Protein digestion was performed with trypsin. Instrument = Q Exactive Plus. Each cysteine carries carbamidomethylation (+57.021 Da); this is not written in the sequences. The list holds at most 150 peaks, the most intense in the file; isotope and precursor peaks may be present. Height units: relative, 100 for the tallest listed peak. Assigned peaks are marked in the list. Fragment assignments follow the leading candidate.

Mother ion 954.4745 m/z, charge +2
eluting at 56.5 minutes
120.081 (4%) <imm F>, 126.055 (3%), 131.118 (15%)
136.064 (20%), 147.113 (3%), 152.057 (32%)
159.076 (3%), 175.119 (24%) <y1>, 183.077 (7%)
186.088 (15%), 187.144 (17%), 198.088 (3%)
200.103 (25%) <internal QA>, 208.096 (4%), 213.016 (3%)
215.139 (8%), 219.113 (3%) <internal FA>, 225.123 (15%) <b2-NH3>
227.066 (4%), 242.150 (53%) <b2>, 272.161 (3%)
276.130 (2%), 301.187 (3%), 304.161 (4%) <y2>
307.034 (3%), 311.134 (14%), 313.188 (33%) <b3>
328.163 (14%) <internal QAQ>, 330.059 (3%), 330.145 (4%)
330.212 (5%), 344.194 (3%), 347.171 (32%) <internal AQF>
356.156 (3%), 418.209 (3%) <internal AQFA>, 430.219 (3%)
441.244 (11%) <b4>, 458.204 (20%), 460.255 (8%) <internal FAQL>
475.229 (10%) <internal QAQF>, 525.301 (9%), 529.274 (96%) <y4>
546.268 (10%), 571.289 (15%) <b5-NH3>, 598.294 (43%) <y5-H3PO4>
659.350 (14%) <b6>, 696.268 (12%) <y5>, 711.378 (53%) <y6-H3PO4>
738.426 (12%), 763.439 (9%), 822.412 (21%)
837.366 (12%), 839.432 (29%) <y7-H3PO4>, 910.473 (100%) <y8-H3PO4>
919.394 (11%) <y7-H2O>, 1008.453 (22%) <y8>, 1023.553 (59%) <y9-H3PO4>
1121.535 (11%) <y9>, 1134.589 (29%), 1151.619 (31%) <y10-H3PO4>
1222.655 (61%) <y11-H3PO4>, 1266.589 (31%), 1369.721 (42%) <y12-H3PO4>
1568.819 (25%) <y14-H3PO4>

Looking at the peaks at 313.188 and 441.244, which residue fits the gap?
A difference of 128.056 is observed; it matches glutamine (Q), residue mass 128.059.

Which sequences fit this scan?
IQAQFAQLAQLS[Phospho]PQER (0.99)

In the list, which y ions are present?
y1, y2, y4, y5, y8 and y9.

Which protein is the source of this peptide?
Signal transducer and activator of transcription 5A (STAT5A, P42229), residues 182 to 197.

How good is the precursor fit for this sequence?
Calculated m/z: 954.4724; error: +2.2 ppm.